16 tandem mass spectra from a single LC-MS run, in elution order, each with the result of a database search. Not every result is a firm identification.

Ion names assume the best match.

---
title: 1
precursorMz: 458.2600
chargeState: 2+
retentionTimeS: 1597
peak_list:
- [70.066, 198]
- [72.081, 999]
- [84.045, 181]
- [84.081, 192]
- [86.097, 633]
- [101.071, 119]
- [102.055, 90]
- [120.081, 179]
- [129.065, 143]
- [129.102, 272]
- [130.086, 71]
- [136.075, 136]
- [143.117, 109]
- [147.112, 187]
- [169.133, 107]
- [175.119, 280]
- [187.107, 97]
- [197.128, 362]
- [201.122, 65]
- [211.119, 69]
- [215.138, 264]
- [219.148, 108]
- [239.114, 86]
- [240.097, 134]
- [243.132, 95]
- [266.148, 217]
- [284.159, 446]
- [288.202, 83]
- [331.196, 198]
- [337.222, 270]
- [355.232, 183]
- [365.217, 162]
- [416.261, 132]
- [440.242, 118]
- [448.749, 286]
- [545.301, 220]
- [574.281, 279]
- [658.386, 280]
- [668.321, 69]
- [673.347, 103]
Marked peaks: 84.045 E-H2O immonium | 86.097 L/I immonium | 101.071 a1+ | 102.055 E immonium | 175.119 y1+ | 239.114 b2-H2O+ | 240.097 b2-NH3+ | 288.202 y2+ | 416.261 y3+ | 448.749 precursor-H2O++ | 545.301 y4+ | 658.386 y5+
Proposed sequence: QQLEQIR via the M+1 peak
Est. probability: 99%
Chemical formula: C38H67N13O13

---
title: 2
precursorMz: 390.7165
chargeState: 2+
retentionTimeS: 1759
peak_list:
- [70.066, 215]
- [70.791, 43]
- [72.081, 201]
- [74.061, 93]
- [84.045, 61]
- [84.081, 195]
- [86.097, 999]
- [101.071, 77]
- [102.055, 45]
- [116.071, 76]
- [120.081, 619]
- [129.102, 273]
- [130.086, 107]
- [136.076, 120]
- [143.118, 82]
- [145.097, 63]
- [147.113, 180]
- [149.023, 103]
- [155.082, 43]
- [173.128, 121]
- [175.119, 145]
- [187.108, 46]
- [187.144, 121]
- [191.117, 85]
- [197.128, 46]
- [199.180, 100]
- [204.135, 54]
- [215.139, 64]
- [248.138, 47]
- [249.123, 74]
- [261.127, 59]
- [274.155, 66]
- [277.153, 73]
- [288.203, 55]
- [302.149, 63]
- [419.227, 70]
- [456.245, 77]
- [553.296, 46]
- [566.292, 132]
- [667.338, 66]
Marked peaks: 74.061 T immonium | 84.081 K-NH3 immonium | 86.097 L/I immonium | 120.081 F immonium | 129.102 y1-H2O+ | 130.086 y1-NH3+ | 147.113 y1+ | 187.144 a2+ | 197.128 b2-H2O+ | 215.139 b2+ | 249.123 internal-TF | 419.227 b4+ | 566.292 y5+ | 667.338 y6+
Proposed sequence: LTFGTNK
Est. probability: 95%
Chemical formula: C35H57N9O11
Precursor mass error: +0.9 ppm

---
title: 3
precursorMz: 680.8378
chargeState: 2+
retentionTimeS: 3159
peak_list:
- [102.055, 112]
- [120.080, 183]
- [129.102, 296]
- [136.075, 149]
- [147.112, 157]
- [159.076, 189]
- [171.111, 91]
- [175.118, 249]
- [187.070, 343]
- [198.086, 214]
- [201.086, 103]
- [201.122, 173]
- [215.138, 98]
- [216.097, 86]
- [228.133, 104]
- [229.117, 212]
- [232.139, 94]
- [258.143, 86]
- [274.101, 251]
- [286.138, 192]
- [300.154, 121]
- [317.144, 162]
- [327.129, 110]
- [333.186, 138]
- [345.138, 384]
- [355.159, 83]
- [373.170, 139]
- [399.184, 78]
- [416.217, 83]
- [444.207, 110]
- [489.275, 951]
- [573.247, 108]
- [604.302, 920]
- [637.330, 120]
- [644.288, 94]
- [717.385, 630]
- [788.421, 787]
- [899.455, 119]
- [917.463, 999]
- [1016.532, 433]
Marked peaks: no ion series assigned
Proposed sequence: unknown

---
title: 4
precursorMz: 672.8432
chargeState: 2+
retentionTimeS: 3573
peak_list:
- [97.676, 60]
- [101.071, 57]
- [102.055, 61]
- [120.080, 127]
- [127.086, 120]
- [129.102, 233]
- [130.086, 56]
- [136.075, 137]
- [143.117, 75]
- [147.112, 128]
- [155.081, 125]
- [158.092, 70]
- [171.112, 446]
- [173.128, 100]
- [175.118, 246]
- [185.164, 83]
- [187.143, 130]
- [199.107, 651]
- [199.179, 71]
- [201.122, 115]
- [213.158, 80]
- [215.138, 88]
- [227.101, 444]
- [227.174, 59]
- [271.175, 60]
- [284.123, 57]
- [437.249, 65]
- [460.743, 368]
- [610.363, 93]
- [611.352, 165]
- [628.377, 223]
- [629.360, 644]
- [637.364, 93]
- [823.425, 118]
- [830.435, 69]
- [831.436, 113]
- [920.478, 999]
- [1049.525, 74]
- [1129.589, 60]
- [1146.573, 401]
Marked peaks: 102.055 E immonium | 127.086 internal-PG-CO | 136.075 Y immonium | 155.081 internal-PG | 158.092 y1-NH3+ | 171.112 a2+ | 173.128 internal-TV-CO | 175.118 y1+ | 199.107 b2+ | 201.122 internal-TV | 227.101 internal-PE | 284.123 internal-EPG | 437.249 y3+ | 460.743 y8++ | 637.364 y5+ | 823.425 y7+ | 920.478 y8+ | 1049.525 y9+ | 1146.573 y10+
Proposed sequence: (+26.02)-TAPEPGETVYVR
Est. probability: 80%
Alternative assignments: something unlisted [20%]

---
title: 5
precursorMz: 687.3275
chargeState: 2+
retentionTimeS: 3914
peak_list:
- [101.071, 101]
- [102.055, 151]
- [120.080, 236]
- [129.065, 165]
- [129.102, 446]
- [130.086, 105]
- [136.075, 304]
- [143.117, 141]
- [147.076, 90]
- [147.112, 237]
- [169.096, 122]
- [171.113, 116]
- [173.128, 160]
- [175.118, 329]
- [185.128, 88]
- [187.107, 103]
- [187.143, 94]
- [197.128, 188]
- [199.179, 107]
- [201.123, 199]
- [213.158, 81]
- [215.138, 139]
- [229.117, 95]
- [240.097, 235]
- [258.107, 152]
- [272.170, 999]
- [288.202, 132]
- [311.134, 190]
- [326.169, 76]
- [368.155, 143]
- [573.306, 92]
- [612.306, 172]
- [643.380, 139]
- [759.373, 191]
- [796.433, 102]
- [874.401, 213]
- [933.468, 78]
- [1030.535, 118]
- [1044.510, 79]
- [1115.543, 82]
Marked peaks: 101.071 Q immonium | 102.055 a1+ | 120.080 F immonium | 129.065 internal-AG | 143.117 internal-GI-CO | 171.113 internal-GI | 175.118 y1+ | 201.123 internal-ID-CO | 229.117 internal-ID | 240.097 b2-H2O+ | 258.107 b2+ | 272.170 y2+ | 311.134 b3-H2O+ | 368.155 b4-H2O+ | 612.306 y5+ | 759.373 y6+ | 874.401 y7+ | 1044.510 y9+ | 1115.543 y10+
Proposed sequence: EQAGIDFPQDPR via the M+1 peak
Est. probability: 99%
Chemical formula: C59H89N17O21

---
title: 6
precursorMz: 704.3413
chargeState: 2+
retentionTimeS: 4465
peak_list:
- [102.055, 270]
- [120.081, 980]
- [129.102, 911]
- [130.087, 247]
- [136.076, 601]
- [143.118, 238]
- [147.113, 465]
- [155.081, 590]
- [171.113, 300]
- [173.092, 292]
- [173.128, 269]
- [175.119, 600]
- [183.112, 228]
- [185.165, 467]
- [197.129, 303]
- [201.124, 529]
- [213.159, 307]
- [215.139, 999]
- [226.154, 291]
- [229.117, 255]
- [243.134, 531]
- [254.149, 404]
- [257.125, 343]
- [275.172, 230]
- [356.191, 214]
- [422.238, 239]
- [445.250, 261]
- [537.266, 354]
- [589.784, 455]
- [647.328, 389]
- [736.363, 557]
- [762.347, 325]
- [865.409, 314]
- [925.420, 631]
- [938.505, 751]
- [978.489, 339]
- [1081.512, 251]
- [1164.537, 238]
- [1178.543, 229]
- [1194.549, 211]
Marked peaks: 102.055 a1+ | 136.076 Y immonium | 175.119 y1+ | 201.124 a2+ | 229.117 b2+ | 254.149 internal-VPG | 589.784 y11++ | 647.328 y6+ | 762.347 y7+ | 925.420 y8+ | 1081.512 y10+ | 1178.543 y11+
Proposed sequence: EVPGVYDMGNAVR via the M+1 peak
Est. probability: 99%
Chemical formula: C60H95N17O20S

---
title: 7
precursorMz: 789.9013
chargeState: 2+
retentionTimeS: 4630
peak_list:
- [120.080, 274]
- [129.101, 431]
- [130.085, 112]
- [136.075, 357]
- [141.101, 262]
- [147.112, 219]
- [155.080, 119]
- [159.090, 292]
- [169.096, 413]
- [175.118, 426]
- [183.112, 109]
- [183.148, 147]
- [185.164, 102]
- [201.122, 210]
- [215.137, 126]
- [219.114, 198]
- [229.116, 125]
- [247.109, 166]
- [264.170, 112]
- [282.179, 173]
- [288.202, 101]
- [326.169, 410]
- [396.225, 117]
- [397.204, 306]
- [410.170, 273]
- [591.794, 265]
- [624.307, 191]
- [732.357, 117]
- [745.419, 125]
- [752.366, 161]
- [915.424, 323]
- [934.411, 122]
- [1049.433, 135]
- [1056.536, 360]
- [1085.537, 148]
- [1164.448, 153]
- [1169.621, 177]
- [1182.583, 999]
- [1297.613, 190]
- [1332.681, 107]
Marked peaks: 136.075 Y immonium | 141.101 a2+ | 155.080 internal-PG | 169.096 b2+ | 175.118 y1+ | 201.122 internal-LN(+0.98)-CO | 229.116 internal-LN(+0.98) | 264.170 b3-H2O+ | 282.179 b3+ | 326.169 internal-PLN(+0.98) | 397.204 b4+ | 591.794 y11++ | 624.307 y6+ | 752.366 y7+ | 915.424 y8+ | 1085.537 y10+ | 1182.583 y11+ | 1297.613 y12+
Proposed sequence: APLN(+0.98)PGLYQGAYSAR
Est. probability: 99%
Chemical formula: C71H107N19O22
Precursor mass error: +2.7 ppm

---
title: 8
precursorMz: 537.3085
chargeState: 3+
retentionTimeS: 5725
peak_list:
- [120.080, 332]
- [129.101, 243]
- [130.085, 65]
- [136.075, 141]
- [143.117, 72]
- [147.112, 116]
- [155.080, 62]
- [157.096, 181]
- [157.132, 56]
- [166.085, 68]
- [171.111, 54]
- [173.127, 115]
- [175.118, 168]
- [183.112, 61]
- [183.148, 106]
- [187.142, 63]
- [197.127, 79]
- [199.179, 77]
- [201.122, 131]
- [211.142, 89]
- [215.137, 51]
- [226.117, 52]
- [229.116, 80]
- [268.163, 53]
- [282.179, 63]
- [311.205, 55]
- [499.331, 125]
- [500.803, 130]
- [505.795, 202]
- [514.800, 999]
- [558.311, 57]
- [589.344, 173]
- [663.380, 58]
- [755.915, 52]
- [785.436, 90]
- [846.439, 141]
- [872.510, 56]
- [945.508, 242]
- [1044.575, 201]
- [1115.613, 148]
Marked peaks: 129.101 a2+ | 130.085 y1-NH3+ | 147.112 y1+ | 157.096 b2+ | 226.117 internal-AGP | 268.163 internal-GPL | 282.179 internal-PLA | 499.331 y4+ | 558.311 y9++ | 663.380 y11++ | 755.915 y14++ | 846.439 y6+ | 945.508 y7+ | 1044.575 y8+ | 1115.613 y9+
Proposed sequence: VGAGPLAVVW(+31.99)EPVRK
Est. probability: 90%
Chemical formula: C74H120N20O20
Precursor mass error: +3.0 ppm

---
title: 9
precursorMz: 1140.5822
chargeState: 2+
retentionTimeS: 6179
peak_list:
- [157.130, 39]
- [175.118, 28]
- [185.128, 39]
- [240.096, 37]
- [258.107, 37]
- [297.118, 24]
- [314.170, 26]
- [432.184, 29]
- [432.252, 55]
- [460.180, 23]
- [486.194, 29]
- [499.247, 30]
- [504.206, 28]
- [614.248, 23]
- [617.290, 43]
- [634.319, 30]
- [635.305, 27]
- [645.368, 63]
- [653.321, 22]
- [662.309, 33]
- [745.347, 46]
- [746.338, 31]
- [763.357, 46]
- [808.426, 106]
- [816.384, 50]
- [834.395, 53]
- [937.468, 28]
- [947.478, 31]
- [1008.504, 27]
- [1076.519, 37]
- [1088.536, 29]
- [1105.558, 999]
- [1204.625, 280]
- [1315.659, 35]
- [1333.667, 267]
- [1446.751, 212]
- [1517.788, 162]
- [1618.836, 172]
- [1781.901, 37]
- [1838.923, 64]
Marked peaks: 175.118 y1+ | 745.347 y8-H2O+ | 746.338 y8-NH3+ | 763.357 y8+ | 816.384 y9-H2O+ | 834.395 y9+ | 947.478 y10+ | 1315.659 b12-H2O+ | 1333.667 b12+ | 1446.751 b13+ | 1517.788 b14+
Proposed sequence: VAAEHC(+57.02)R(+0.98)GRVPVIAGTGANSTR
Est. probability: 35%
Alternative assignments: something unlisted [65%]

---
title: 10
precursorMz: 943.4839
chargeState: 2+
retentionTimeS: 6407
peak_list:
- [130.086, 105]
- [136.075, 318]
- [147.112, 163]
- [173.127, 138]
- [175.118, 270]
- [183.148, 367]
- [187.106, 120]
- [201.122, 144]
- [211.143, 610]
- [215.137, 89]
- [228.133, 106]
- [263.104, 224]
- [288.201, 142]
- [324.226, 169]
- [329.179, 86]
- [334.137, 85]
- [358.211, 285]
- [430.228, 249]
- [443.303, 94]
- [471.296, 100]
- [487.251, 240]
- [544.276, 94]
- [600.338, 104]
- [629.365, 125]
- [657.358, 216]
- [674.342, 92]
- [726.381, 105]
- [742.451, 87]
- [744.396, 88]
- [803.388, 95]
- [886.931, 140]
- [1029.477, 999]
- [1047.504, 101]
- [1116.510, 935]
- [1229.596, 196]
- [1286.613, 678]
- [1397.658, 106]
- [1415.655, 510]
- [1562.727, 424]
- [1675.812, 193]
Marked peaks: no ion series assigned
Proposed sequence: no confident match

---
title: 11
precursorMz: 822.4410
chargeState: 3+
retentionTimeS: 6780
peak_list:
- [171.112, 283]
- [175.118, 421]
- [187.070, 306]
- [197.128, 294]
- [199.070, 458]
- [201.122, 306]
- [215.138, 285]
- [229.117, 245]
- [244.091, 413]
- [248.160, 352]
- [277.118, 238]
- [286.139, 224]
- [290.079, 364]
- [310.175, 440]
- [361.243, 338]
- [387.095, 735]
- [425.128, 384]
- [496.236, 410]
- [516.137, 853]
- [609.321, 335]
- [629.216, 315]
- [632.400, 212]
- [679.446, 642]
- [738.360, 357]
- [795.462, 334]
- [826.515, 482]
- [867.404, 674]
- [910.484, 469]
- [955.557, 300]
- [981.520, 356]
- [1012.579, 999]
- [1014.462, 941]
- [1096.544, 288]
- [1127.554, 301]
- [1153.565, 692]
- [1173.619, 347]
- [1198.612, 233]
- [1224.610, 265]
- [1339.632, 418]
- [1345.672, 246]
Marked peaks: 244.091 internal-N(+0.98)AG | 248.160 y2+ | 286.139 internal-GIN(+0.98) | 361.243 y3+ | 632.400 y6+ | 679.446 b7+ | 795.462 y7+ | 826.515 b8+ | 910.484 y8+ | 955.557 b9+ | 981.520 y9+ | 1012.579 b10+ | 1096.544 y10+ | 1153.565 y11+ | 1224.610 y12+ | 1339.632 y13+
Proposed sequence: AGLKPVLFEGIN(+0.98)AGDADYSAIITK via the M+1 peak
Est. probability: 80%
Alternative assignments: AGLKPVLFEGINAGDADYSAIITK via the M+2 peak [5%]

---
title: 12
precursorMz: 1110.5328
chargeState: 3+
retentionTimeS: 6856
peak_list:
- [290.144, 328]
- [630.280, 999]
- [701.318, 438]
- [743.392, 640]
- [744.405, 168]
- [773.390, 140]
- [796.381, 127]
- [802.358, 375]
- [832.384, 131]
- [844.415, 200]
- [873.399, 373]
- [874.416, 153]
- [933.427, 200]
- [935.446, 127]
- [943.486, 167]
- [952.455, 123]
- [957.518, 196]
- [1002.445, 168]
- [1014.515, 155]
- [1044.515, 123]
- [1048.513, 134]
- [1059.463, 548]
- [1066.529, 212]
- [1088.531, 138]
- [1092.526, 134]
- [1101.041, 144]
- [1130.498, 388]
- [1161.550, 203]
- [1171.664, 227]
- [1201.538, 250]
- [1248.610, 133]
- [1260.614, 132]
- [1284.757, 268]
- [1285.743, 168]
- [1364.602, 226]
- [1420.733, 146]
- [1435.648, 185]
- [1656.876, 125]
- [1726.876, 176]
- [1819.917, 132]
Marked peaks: no ion series assigned
Proposed sequence: no peptide assigned

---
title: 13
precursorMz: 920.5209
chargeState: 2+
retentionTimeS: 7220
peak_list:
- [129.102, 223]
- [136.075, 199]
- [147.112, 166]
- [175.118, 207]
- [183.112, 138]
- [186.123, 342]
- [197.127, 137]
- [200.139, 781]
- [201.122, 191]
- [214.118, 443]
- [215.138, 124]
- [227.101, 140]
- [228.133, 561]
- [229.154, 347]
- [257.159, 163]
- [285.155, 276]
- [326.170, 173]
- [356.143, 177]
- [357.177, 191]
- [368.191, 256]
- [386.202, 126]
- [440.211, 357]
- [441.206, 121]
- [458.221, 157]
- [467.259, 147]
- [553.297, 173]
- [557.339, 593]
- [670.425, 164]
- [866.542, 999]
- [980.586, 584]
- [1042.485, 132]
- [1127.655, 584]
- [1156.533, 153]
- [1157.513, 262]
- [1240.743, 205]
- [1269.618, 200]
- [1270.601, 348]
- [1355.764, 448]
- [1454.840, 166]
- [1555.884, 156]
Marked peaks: no ion series assigned
Proposed sequence: unknown

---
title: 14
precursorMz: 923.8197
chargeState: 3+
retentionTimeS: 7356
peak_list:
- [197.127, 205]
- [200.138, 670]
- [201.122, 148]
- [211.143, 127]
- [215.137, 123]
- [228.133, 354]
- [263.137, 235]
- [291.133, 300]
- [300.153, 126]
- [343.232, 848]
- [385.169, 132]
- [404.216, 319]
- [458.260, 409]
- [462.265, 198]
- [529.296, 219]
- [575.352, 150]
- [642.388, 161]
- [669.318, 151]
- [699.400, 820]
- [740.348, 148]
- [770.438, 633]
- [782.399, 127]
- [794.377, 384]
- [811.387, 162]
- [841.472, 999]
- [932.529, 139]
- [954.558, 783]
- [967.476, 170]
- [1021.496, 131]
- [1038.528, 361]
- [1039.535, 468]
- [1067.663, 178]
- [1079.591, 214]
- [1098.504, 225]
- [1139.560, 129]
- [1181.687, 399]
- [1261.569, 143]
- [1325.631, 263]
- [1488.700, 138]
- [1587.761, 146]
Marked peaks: 197.127 internal-PV | 200.138 a2+ | 211.143 internal-LP | 228.133 b2+ | 263.137 internal-YV | 300.153 internal-EGL | 343.232 y3+ | 385.169 internal-PTGE | 458.260 y4+ | 529.296 y5+ | 669.318 b7+ | 699.400 y7+ | 770.438 y8+ | 782.399 b8+ | 841.472 y9+ | 954.558 y10+ | 967.476 b10+ | 1021.496 b11-NH3+ | 1038.528 b11+ | 1039.535 b11+ isotope | 1139.560 b12+ | 1181.687 y12+ | 1325.631 b14+ | 1488.700 b15+ | 1587.761 b16+
Proposed sequence: NLPTGEGLNAATGEYVNLLAAGIADPVK via the M+1 peak
Est. probability: 99%
Chemical formula: C122H198N32O41

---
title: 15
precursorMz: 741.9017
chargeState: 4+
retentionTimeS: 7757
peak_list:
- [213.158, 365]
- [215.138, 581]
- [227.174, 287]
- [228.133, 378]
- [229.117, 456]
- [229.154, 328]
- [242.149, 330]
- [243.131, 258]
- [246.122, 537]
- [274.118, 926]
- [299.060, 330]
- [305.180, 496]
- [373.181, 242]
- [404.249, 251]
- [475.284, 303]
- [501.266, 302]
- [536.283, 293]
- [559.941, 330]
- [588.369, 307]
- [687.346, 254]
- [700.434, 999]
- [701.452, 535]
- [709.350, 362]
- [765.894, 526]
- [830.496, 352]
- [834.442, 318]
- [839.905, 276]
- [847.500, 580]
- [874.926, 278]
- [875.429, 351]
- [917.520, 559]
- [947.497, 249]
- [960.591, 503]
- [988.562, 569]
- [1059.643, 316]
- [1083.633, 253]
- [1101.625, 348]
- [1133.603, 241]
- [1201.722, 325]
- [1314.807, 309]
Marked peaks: 305.180 y3+ | 404.249 y4+ | 475.284 y5+ | 501.266 b5+ | 559.941 b15+++ | 588.369 y6+ | 687.346 b6+ | 701.452 y7+ | 709.350 b13++ | 765.894 b14++ | 830.496 y8+ | 874.926 b16++ | 875.429 b16++ isotope | 917.520 y9+ | 988.562 y10+ | 1083.633 y11-H2O+
Proposed sequence: KDGTVWTTDKDGIIM(+15.99)ALLASEIIAVTGK via the M+2 peak
Est. probability: 99%
Chemical formula: C131H220N32O43S

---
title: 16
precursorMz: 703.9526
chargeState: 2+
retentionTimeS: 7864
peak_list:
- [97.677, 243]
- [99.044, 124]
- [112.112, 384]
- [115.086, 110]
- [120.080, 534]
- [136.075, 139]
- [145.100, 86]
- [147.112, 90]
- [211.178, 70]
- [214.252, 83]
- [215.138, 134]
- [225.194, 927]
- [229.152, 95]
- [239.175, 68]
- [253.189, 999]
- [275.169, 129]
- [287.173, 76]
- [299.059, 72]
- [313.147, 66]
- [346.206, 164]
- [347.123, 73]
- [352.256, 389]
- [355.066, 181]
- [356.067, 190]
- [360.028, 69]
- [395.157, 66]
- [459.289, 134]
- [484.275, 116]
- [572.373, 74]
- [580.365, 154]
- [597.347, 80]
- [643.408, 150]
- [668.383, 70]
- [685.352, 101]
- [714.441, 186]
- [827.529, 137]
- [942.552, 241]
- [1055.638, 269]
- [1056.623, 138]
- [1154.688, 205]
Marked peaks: 112.112 a1+ | 147.112 y1+ | 225.194 a2+ | 253.189 b2+ | 275.169 y3+ | 346.206 y4+ | 352.256 b3+ | 459.289 y5+ | 572.373 y6+ | 580.365 b5+ | 643.408 y7+ | 714.441 y8+ | 827.529 y9+ | 942.552 y10+ | 1055.638 y11+
Proposed sequence: (+26.02)-LLVLDLAALIAGAK
Est. probability: 85%
Alternative assignments: something unlisted [15%]
Precursor mass error: -0.1 ppm

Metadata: The sample was digested using trypsin. Acquisition details: instrument Q Exactive Plus, fragmentation HCD.